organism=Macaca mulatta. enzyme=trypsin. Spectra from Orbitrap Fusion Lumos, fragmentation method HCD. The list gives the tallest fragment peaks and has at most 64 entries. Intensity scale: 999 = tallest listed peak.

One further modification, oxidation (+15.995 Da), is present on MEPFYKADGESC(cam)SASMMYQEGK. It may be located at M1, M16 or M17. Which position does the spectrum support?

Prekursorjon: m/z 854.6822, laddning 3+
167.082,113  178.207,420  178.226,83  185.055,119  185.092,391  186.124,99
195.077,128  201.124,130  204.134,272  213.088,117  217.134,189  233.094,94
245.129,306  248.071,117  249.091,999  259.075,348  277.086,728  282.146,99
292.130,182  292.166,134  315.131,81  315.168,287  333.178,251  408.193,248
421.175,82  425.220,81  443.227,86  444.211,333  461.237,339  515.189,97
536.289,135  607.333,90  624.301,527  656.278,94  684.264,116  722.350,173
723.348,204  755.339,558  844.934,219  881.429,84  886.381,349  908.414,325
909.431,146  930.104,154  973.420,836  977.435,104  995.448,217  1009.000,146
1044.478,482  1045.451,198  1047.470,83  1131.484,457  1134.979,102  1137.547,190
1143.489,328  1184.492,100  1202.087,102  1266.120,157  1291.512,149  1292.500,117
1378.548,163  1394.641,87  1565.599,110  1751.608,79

b2 at 277.086, y8 at 973.420 and y10 at 1131.484 will fit M1 but will not fit M16. With the modification on M1 there is a fit to b2 at 277.086, y6 at 755.339 and y8 at 973.420; with it on M17 there is not. Assigned site M1: M(ox)EPFYKADGESC(cam)SASMMYQEGK.

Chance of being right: 99%
What each peak is: 186.124 = y2-H2O, 204.134 = y2, 213.088 = b2-CH4SO, 217.134 = int(PF-CO), 245.129 = int(PF), 248.071 = int(SC(cam)), 249.091 = a2, 259.075 = b2-H2O, 277.086 = b2, 292.130 = int(YQ), 292.166 = int(YK), 315.131 = int(QEG), 315.168 = y3-H2O, 333.178 = y3, 408.193 = int(PFY), 421.175 = int(YQE), 443.227 = y4-H2O, 444.211 = y4-NH3, 461.237 = y4, 536.289 = int(PFYK), 624.301 = y5, 656.278 = a5, 684.264 = b5, 722.350 = int(PFYKAD), 755.339 = y6, 886.381 = y7, 973.420 = y8, 1131.484 = y10, 1134.979 = y20-NH3^2, 1143.489 = y20^2, 1184.492 = b10, 1291.512 = y11, 1378.548 = y12